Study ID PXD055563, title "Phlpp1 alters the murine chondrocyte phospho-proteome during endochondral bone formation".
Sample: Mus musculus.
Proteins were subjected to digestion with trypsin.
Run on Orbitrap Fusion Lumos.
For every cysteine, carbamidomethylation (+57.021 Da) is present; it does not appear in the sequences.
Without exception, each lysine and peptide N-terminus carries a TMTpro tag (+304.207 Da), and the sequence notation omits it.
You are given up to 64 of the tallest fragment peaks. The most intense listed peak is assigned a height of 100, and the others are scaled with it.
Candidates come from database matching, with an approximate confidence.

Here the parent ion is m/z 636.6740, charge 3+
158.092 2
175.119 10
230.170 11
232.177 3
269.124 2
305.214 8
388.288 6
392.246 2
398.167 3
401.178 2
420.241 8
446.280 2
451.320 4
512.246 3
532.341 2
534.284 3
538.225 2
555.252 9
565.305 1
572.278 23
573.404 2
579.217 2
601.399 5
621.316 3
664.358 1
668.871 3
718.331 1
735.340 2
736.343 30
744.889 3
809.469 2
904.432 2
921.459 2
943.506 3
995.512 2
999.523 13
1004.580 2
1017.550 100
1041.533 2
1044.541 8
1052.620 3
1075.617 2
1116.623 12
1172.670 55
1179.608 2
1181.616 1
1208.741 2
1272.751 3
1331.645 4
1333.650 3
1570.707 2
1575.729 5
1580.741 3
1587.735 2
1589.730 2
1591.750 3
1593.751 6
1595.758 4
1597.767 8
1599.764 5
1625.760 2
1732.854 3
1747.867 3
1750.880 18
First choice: DNSDPAKPGNER [secure, 99%]
Formula: C67[13C]14H132N20[15N]4O28
Calculated monoisotopic mass: 1906.9994 Da
Bonds covered: 8 of 11
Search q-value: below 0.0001
Source protein: Hepatoma-derived growth factor-related protein 2 (Hdgfl2, Q3UMU9)
Location: 638-649
Observed mass: 1907.000 Da
Labelled peaks:
158.092 2 y1-NH3
175.119 10 y1
230.170 11 unassigned
232.177 3 unassigned
269.124 2 internal PGN
305.214 8 intact tag
388.288 6 unassigned
392.246 2 a1
398.167 3 internal PGNE
401.178 2 y3-NH3
420.241 8 b1
446.280 2 unassigned
451.320 4 unassigned
512.246 3 unassigned
532.341 2 unassigned
534.284 3 b2
538.225 2 unassigned
555.252 9 y5-NH3
565.305 1 unassigned
572.278 23 y5
573.404 2 unassigned
579.217 2 unassigned
601.399 5 internal PAK
621.316 3 b3
664.358 1 unassigned
668.871 3 b7++
718.331 1 b4-H2O
735.340 2 unassigned
736.343 30 b4
744.889 3 y11++
809.469 2 unassigned
904.432 2 b6
921.459 2 unassigned
943.506 3 unassigned
995.512 2 unassigned
999.523 13 unassigned
1004.580 2 y6
1017.550 100 unassigned
1041.533 2 unassigned
1044.541 8 unassigned
1052.620 3 unassigned
1075.617 2 y7
1116.623 12 unassigned
1172.670 55 y8
1179.608 2 unassigned
1181.616 1 unassigned
1208.741 2 unassigned
1272.751 3 unassigned
1331.645 4 unassigned
1333.650 3 unassigned
1570.707 2 unassigned
1575.729 5 unassigned
1580.741 3 unassigned
1587.735 2 unassigned
1589.730 2 unassigned
1591.750 3 unassigned
1593.751 6 unassigned
1595.758 4 unassigned
1597.767 8 unassigned
1599.764 5 unassigned
1625.760 2 unassigned
1732.854 3 unassigned
1747.867 3 unassigned
1750.880 18 unassigned